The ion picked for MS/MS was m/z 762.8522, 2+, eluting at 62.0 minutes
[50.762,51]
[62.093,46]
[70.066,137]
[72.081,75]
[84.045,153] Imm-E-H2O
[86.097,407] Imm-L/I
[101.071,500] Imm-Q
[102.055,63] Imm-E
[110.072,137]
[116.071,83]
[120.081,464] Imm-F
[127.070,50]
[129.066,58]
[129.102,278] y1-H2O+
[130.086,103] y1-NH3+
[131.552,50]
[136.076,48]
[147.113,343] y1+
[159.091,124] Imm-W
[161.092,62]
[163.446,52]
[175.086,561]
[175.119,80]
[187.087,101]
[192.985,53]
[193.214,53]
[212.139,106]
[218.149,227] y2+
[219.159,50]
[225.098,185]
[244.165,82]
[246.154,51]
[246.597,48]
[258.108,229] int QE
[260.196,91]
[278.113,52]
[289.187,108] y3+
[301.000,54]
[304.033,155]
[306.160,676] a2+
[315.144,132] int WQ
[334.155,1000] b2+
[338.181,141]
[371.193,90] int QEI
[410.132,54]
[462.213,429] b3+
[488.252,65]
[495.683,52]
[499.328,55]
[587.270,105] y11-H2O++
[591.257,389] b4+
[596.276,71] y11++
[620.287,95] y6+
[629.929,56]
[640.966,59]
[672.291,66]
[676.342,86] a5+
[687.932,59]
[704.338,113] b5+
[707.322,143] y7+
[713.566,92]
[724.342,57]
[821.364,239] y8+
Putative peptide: FWQEINSDSEAAK
Posterior probability: 0.99
Also possible: n/a
Elemental formula: C67H97N17O24; Calculated monoisotopic mass: 1523.6892 Da; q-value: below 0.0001; Protein: Eukaryotic translation initiation factor 3 subunit K (CNAG_01111, J9VTJ1); Precursor neutral mass: 1523.690 Da

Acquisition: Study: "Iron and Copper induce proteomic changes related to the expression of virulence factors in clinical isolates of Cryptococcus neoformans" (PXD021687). Organism(s): Cryptococcus neoformans VNI. Conditions of this sample: strain: clinical isolate 2807 (VNI); material: cytoplasmic protein extract of yeast cells; medium: minimal medium. The peptides come from proteins digested with trypsin. The data come from Q Exactive HF.